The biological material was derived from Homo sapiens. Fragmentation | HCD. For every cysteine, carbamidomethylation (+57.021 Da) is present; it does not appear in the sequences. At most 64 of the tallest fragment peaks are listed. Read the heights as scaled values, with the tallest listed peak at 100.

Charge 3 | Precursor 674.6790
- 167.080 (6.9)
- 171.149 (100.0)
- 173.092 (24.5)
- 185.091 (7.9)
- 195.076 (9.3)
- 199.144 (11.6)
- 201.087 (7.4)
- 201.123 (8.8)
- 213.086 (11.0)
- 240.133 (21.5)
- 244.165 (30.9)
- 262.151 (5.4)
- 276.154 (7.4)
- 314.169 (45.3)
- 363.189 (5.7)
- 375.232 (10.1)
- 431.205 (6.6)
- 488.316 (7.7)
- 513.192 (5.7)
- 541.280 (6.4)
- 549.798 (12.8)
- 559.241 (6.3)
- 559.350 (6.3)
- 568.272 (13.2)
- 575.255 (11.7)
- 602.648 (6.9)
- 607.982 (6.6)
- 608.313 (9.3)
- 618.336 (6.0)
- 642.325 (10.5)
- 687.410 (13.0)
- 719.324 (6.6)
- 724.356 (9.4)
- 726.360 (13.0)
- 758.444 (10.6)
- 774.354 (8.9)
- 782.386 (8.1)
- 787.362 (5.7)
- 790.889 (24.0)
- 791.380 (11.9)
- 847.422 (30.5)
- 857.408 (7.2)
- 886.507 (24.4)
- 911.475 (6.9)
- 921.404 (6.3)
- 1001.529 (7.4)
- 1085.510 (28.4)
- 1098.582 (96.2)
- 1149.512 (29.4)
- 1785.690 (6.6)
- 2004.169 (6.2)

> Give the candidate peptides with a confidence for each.
AEKLESEHPDQAQAILSR
Assignment confidence: almost certain
Alternatives: nothing close

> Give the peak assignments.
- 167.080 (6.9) [?]
- 171.149 (100.0) [?]
- 173.092 (24.5) [a2]
- 185.091 (7.9) [PD-CO internal]
- 195.076 (9.3) [?]
- 199.144 (11.6) [?]
- 201.087 (7.4) [b2]
- 201.123 (8.8) [LS internal]
- 213.086 (11.0) [PD internal]
- 240.133 (21.5) [?]
- 244.165 (30.9) [?]
- 262.151 (5.4) [y2]
- 276.154 (7.4) [?]
- 314.169 (45.3) [?]
- 363.189 (5.7) [?]
- 375.232 (10.1) [y3]
- 431.205 (6.6) [?]
- 488.316 (7.7) [y4]
- 513.192 (5.7) [?]
- 541.280 (6.4) [y10-NH3^2]
- 549.798 (12.8) [y10^2]
- 559.241 (6.3) [?]
- 559.350 (6.3) [y5]
- 568.272 (13.2) [?]
- 575.255 (11.7) [?]
- 602.648 (6.9) [?]
- 607.982 (6.6) [y16^3]
- 608.313 (9.3) [y16^3 13C]
- 618.336 (6.0) [y11^2]
- 642.325 (10.5) [?]
- 687.410 (13.0) [y6]
- 719.324 (6.6) [?]
- 724.356 (9.4) [?]
- 726.360 (13.0) [y13^2]
- 758.444 (10.6) [y7]
- 774.354 (8.9) [?]
- 782.386 (8.1) [?]
- 787.362 (5.7) [?]
- 790.889 (24.0) [y14^2]
- 791.380 (11.9) [?]
- 847.422 (30.5) [y15^2]
- 857.408 (7.2) [?]
- 886.507 (24.4) [y8]
- 911.475 (6.9) [y16^2]
- 921.404 (6.3) [?]
- 1001.529 (7.4) [y9]
- 1085.510 (28.4) [?]
- 1098.582 (96.2) [y10]
- 1149.512 (29.4) [?]
- 1785.690 (6.6) [?]
- 2004.169 (6.2) [?]